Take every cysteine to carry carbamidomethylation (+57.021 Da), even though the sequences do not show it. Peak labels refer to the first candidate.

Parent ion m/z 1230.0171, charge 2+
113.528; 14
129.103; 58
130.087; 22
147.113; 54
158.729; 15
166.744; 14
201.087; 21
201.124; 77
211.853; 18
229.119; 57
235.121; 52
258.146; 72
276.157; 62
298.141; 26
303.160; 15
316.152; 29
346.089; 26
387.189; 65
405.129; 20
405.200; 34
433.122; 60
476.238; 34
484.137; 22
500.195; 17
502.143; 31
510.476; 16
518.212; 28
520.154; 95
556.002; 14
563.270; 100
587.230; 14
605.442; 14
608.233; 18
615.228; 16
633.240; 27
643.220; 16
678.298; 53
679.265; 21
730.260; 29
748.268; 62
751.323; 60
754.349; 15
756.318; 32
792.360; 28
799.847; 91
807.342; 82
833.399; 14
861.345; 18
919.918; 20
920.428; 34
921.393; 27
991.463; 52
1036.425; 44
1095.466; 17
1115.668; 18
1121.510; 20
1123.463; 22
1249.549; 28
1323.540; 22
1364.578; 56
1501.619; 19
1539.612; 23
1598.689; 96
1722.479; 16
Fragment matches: y1 147.113, y2 276.157, y3 405.200, y4 476.238, y5 563.270, y6 678.298, y7 807.342, y8 920.428, y9 991.463, y11 1249.549, y12 1364.578, y13++ 751.323, y14 1598.689, y14++ 799.847, b2 229.119, b3 316.152, b5 518.212, b6 633.240, b7 748.268, b8 861.345, b10 1095.466, b14 1539.612, y1-H2O 129.103, y1-NH3 130.087, y2-H2O 258.146, y3-H2O 387.189, b3-H2O 298.141, b6-H2O 615.228, b7-H2O 730.260, a2 201.124, int. EA 201.087, int. PH 235.121, int. DDD 346.089, int. SSDD 405.129, int. SDDD 433.122, int. PHDEE 608.233
Best match: DLSSDDDLPHDEEALEDSAEEK 0.99
Elemental formula: C99H151N25O48 | Calculated monoisotopic mass: 2458.0143 Da | Precursor mass error: +2.2 ppm | Cleavages seen: 18 of 21 | Source protein: Caveolae-associated protein 2 (CAVIN2, O95810) | Protein positions: 201-222 | Measured neutral mass: 2458.020 Da | Stretches of unproven order: D1-L2, S4-D5

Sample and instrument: Derived from Homo sapiens. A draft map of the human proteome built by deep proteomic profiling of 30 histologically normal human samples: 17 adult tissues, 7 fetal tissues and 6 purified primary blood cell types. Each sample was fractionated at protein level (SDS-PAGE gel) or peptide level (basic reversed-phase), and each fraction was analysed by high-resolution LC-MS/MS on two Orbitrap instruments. The sample: clinical group: histologically normal; time: adult; material: heart; extract: basic reversed-phase peptide fractionation; method: basic reversed-phase fractionation, LTQ Orbitrap Velos; fraction: 24. MS/MS fragmentation: HCD.